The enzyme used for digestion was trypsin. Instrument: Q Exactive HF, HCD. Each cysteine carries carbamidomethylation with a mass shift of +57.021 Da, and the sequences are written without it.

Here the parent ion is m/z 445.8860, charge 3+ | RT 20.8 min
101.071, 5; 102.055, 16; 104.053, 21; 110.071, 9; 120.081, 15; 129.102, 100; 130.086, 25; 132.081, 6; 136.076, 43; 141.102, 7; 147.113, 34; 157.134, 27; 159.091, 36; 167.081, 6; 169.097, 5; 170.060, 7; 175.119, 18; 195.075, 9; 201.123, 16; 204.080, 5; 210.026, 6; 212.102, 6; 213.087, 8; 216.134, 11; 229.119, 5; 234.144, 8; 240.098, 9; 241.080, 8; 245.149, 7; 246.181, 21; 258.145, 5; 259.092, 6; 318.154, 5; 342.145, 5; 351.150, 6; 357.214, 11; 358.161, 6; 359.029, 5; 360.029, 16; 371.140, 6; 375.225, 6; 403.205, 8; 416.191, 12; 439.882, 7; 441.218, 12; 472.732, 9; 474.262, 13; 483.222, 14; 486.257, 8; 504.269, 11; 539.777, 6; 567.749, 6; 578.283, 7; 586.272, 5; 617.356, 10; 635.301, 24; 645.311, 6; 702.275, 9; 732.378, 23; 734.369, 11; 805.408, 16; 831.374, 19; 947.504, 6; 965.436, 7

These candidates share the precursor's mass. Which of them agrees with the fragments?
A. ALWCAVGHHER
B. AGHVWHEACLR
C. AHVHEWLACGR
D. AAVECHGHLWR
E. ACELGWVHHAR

Result: A, ALWCAVGHHER. Matched b and y ions stand at 10 for A, 1 for B, 2 for C, 4 for D and 2 for E.

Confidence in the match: 0.95
Peak annotations: y1 = 175.12 | y3 = 441.22 | y4 = 578.28 | y5 = 635.30 | y5(2+) = 318.15 | y6 = 734.37 | y7 = 805.41 | y7(2+) = 403.21 | y8 = 965.44 | y8(2+) = 483.22 | y9-17(2+) = 567.75 | a2 = 157.13 | prec-18(3+) = 439.88 | imm. E = 102.06 | imm. H = 110.07 | imm. W = 159.09
Another precursor seems to contribute: QEMSKDLEEVK (3+), giving y1 = 147.11 | y2 = 246.18 | y3 = 375.23 | y4 = 504.27 | y6 = 732.38 | y8 = 947.50